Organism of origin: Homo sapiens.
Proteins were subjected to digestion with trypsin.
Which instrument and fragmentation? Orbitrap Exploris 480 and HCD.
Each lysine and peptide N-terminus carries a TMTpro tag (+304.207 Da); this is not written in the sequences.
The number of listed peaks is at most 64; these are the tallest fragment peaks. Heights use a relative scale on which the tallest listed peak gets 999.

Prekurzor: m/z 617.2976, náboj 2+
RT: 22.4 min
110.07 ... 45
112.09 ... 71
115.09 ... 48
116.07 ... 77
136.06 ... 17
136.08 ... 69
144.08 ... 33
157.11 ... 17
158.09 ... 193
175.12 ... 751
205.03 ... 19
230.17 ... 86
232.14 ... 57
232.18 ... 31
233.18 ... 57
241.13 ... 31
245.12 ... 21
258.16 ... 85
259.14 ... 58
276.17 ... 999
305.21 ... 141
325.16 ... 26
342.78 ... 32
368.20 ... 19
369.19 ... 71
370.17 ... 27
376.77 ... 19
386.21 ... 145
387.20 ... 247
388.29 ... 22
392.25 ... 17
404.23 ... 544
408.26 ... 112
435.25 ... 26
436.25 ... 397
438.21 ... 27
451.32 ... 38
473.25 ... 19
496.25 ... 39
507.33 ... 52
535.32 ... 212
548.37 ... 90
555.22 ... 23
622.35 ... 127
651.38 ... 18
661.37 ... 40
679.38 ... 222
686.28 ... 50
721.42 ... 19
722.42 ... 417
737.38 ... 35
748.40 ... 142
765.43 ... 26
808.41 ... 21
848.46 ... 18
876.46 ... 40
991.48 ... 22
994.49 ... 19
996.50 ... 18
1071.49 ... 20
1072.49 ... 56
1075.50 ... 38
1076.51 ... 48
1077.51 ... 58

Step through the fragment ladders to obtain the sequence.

The precursor ion at m/z 617.2976 carries charge 2+, so its neutral mass is 1232.581 Da.

y series (read from the C-terminus; start 19.018, water plus a proton):
y1 175.12: +156.10 = R
y2 276.17: +101.05 = T
y3 404.23: +128.06 = Q
y4 555.22: +150.99 = C(+47.98)
MH+ exceeds the last y ion by 678.37, corresponding to an unread stretch

b series, N-terminal end first, starting from the mass of a proton (1.007):
b1 436.25: +435.24 = M with the terminal +304.21
b2 535.32: +99.07 = V
b3 622.35: +87.03 = S
b4 679.38: +57.03 = G

Peptide matched to the spectrum: MVSGC[Trioxidation]QTR, computed mass 1232.581 Da.

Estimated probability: 90%
Ion assignments: 112.09 imm R-NH3, 157.11 y1-H2O, 158.09 y1-NH3, 175.12 y1, 258.16 y2-H2O, 259.14 y2-NH3, 276.17 y2, 305.21 intact tag, 386.21 y3-H2O, 387.20 y3-NH3, 404.23 y3, 408.26 a1, 436.25 b1, 507.33 a2, 535.32 b2, 555.22 y4, 622.35 b3, 651.38 a4, 661.37 b4-H2O, 679.38 b4